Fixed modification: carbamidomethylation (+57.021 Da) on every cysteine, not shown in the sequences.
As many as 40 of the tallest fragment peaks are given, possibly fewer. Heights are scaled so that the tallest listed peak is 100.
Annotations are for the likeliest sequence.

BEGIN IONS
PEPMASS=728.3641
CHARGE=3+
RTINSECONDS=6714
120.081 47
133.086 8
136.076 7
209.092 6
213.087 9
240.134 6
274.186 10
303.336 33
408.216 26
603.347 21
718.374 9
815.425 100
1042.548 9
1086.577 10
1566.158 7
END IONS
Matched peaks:
y2 +VR 274.19
y5 +VTE 603.35
y6 +N[Deamidated] 718.37
y7 +P 815.43
y7 2+ 408.22
y10 +GGL 1042.55
int. PN[Deamidated] 213.09
imm F 120.08
Interpretation: LLNM[Oxidation]GGGSFFTGGLPN[Deamidated]VTEVR
How sure: 0.90
Modified residues: oxidation on M4 and deamidation on N16
Molecular formula: C96H151N25O31S
Monoisotopic mass: 2182.0729 Da
Error: -1.1 ppm
Explained intensity: 75%
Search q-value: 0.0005
Source protein: Protocadherin Fat 4 (FAT4, A0A2B4T2G2)
Taxon: Stylophora pistillata
Precursor neutral mass: 2182.070 Da

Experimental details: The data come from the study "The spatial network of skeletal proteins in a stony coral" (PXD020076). Organism(s): Stylophora pistillata. Sample conditions: material: skeleton (cleaned skeletal powder); treatment: BS3 cross-linking; extract: EDTA-soluble skeletal organic matrix. Digestion of the proteins employed trypsin. Instrument for these spectra: Q Exactive HF.